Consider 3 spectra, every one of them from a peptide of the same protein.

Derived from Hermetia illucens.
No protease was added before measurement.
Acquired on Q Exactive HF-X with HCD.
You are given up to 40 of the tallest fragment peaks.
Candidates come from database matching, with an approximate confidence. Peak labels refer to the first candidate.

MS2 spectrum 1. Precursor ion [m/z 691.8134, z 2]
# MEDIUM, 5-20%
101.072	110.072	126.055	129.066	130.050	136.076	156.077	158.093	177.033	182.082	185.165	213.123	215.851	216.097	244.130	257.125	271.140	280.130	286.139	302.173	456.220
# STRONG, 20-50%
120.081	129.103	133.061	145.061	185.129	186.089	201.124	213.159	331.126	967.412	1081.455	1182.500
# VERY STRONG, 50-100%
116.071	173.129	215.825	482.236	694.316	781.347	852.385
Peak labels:
* 136.076 = Imm-Y
* 145.061 = int GS
* 158.093 = y1-NH3
* 173.129 = a2
* 201.124 = b2
* 216.097 = int TN
* 302.173 = b3
* 331.126 = int TND
* 482.236 = y4
* 694.316 = y6
* 781.347 = y7
* 852.385 = y8
* 967.412 = y9
* 1081.455 = y10
* 1182.500 = y11
Likeliest peptide: SLTNDASPDGSYR 99%

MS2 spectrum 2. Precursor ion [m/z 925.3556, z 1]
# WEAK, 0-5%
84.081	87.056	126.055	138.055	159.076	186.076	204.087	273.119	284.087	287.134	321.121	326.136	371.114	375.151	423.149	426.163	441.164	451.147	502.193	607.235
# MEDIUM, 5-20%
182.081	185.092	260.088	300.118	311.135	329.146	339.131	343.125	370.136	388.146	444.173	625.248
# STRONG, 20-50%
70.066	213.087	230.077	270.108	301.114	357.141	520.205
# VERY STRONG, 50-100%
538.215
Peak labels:
* 70.066 = Imm-P
* 87.056 = a1
* 159.076 = int AS
* 182.081 = y1
* 185.092 = int SP
* 213.087 = int PD
* 230.077 = b2
* 260.088 = int DGS
* 270.108 = int PDG
* 273.119 = a3
* 300.118 = int SPD
* 301.114 = b3
* 326.136 = y3
* 357.141 = int SPDG
* 370.136 = b4-H2O
* 388.146 = b4
* 423.149 = y4-H2O
* 441.164 = y4
* 520.205 = y5-H2O
* 538.215 = y5
* 607.235 = y6-H2O
* 625.248 = y6
Likeliest peptide: NDASPDGSY 99%

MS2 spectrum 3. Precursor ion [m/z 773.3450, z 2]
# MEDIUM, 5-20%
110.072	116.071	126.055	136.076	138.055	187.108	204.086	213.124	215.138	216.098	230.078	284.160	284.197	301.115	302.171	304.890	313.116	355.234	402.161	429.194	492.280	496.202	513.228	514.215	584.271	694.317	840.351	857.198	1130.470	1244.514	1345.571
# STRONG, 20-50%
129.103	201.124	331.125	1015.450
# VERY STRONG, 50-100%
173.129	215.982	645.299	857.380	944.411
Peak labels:
* 136.076 = Imm-Y
* 173.129 = a2
* 201.124 = b2
* 215.138 = int LT
* 216.098 = int TN
* 230.078 = int ND
* 284.160 = b3-H2O
* 301.115 = int NDA
* 302.171 = b3
* 313.116 = int TND-H2O
* 331.125 = int TND
* 402.161 = int TNDA
* 429.194 = y7(2+)
* 513.228 = b5-H2O
* 514.215 = b5-NH3
* 584.271 = b6-H2O
* 645.299 = y5
* 840.351 = y7-NH3
* 857.380 = y7
* 944.411 = y8
* 1015.450 = y9
* 1130.470 = y10
* 1244.514 = y11
* 1345.571 = y12
Likeliest peptide: SLTNDASPDGSYRY 99%

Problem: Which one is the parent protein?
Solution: Pupal cuticle protein Edg-78E (HERILL_LOCUS13159, A0A7R8Z2C7).

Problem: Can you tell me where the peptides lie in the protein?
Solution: SLTNDASPDGSYR (28-40), SLTNDASPDGSYRY (28-41), NDASPDGSY (31-39).

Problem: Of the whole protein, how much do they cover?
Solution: Out of 129 residues, 14; that is 11%.